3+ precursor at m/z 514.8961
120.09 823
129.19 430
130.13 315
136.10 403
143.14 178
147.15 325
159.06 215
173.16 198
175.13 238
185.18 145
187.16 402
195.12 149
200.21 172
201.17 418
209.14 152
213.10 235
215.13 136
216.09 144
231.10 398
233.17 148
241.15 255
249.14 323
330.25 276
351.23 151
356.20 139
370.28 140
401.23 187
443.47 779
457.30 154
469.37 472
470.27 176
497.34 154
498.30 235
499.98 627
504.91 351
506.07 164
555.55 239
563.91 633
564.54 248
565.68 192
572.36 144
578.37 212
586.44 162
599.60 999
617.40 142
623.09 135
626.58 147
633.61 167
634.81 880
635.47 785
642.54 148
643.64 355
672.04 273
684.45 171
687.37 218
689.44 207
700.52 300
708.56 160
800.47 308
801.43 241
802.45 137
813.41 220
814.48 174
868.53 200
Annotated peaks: y_1 at 147.15; y_3 at 457.30; y_4 at 572.36; y_5 at 687.37; y_6 at 800.47; y_7^2 at 469.37; y_8^2 at 504.91; y_9^2 at 578.37; b_10^2 at 617.40; y_1-H2O at 129.19; b_2-H2O at 241.15; a_2 at 231.10; Imm-F at 120.09; Imm-Y at 136.10
ID: EEEFAHIDDFYK
Chance of being right: 99%
Bond coverage: 9 of 11; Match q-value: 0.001; From protein: Caprin-1 dimerization domain-containing protein (A0A913WSZ2); Residues whose order the peaks leave open: none

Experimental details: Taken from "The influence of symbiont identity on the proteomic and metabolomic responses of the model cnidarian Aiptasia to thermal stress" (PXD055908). Origin (species): Exaiptasia diaphana. The sample: material: host tissue fraction (symbionts removed). The proteins had been digested by trypsin. Setup: Orbitrap Fusion Lumos, HCD. Fragment m/z values are accurate only to about 0.5.